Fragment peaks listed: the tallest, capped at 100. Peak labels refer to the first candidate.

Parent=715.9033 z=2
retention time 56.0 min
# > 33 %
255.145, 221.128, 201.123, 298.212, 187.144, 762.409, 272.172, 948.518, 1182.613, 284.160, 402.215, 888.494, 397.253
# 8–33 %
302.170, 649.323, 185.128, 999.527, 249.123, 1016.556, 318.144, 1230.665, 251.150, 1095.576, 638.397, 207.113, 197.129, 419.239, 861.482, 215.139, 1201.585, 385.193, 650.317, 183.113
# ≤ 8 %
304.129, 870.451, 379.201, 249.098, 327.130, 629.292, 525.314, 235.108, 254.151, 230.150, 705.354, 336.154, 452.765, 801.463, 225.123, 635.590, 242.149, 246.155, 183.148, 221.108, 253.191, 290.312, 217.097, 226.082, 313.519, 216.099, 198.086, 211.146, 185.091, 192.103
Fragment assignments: [(397.253, "y3 +HLK"), (525.314, "y4 +Q"), (638.397, "y5 +L"), (801.463, "y6 +Y"), (888.494, "y7 +S"), (1016.556, "y8 +Q"), (1230.665, "y10 +TI"), (201.123, "b2 +TV"), (302.170, "b3 +T"), (999.527, "y8-NH3"), (183.113, "b2-H2O"), (284.160, "b3-H2O")]
Suggested sequence: TVTIQSYLQHLK
Estimated probability: 99%
Next best: nothing close
Mods: none
Chemical formula: C65H107N17O19
Mass error: -0.6 ppm
Cleavages seen: 8 of 11
Protein match: Dynein heavy chain (LMXM_33_3880, E9B5I1)
Location: 2579-2590
Organism: Leishmania mexicana
Observed mass: 1429.792 Da

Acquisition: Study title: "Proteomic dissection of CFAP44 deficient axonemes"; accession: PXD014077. Source organism: Leishmania mexicana MHOM/GT/2001/U1103. The sample: strain: MHOM/GT/2001/U1103 Cas9 T7; material: flagellar skeletons (axonemes) of promastigotes; genotype: parental (Cas9 T7); extract: detergent- and salt-insoluble flagellar skeleton fraction. Proteins were digested with trypsin. MS instrument: Q Exactive | fragmentation: HCD.